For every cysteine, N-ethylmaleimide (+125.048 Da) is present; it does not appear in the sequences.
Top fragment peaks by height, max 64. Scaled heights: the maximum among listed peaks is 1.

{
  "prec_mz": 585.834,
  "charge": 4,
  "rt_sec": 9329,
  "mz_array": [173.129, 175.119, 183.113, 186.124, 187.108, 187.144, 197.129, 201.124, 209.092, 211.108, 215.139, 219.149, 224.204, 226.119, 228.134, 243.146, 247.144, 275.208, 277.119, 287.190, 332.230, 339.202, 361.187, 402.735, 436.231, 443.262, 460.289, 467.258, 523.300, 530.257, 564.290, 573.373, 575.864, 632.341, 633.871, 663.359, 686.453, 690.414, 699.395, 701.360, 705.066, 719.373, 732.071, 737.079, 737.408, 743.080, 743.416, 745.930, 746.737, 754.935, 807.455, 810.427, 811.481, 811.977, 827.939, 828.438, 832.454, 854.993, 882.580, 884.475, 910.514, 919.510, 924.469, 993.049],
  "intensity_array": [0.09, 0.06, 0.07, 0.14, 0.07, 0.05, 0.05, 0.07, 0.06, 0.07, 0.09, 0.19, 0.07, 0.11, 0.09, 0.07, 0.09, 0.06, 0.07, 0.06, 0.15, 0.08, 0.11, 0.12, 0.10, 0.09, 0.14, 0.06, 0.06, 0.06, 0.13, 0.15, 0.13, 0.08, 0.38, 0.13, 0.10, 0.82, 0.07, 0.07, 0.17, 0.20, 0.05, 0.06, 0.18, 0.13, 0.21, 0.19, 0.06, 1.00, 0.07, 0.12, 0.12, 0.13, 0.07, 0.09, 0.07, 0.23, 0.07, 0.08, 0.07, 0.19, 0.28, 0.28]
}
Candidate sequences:
- LNKFESLELCRPVLLQGKK (0.99)
Modifications: only the fixed ones
Chemical formula: C106H178N28O29S
Calculated monoisotopic mass: 2339.3035 Da
Share of listed intensity explained: 71%
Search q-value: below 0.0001
Protein match: Clathrin heavy chain (Chc, P29742)
Protein's organism: Drosophila melanogaster
Measured neutral mass: 2339.307 Da
Residues whose order the peaks leave open: C10-R11, P12-V13
Peaks accounted for:
| m/z | ion |
|---|---|
| 275.208 | y2 +KK |
| 332.230 | y3 +G |
| 460.289 | y4 +Q |
| 573.373 | y5 +L |
| 287.190 | y5²⁺ |
| 686.453 | y6 +L |
| 882.580 | y8 +PV |
| 633.871 | y10²⁺ +CR |
| 690.414 | y11²⁺ +L |
| 754.935 | y12²⁺ +E |
| 811.481 | y13²⁺ +L |
| 854.993 | y14²⁺ +S |
| 919.510 | y15²⁺ +E |
| 993.049 | y16²⁺ +F |
| 705.066 | y17³⁺ +K |
| 743.080 | y18³⁺ +N |
| 228.134 | b2 +LN |
| 632.341 | b5 +KFE |
| 719.373 | b6 +S |
| 832.454 | b7 +L |
| 827.939 | b13²⁺ |
| 884.475 | b14²⁺ +L |
| 732.071 | b18³⁺ |
| 443.262 | y4-NH3 |
| 745.930 | y12-H2O²⁺ |
| 910.514 | y15-H2O²⁺ |
| 211.108 | b2-NH3 |
| 339.202 | b3-NH3 |
| 243.146 | b4-H2O²⁺ |
| 701.360 | b6-H2O |
| 173.129 | int. SL-CO |
| 183.113 | int. SL-H2O |
| 186.124 | int. GK |
| 197.129 | int. PV |
| 201.124 | int. SL |
| 277.119 | int. FE |
| 743.416 | y18³⁺+i |
| 811.977 | y13²⁺+i |
| 828.438 | b13²⁺+i |
Further peaks fit a co-eluting peptide: FVNFVQGFGR (2+, m/z 585.81): y1 175.119, b2 247.144, b3 361.187, y4 436.231, y5 564.290, y6 663.359, y7 810.427, y8 924.469

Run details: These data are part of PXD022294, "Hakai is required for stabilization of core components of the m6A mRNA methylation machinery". The sample comes from Drosophila melanogaster. The protease here was trypsin. Note that the data were acquired on Q Exactive Plus with HCD fragmentation.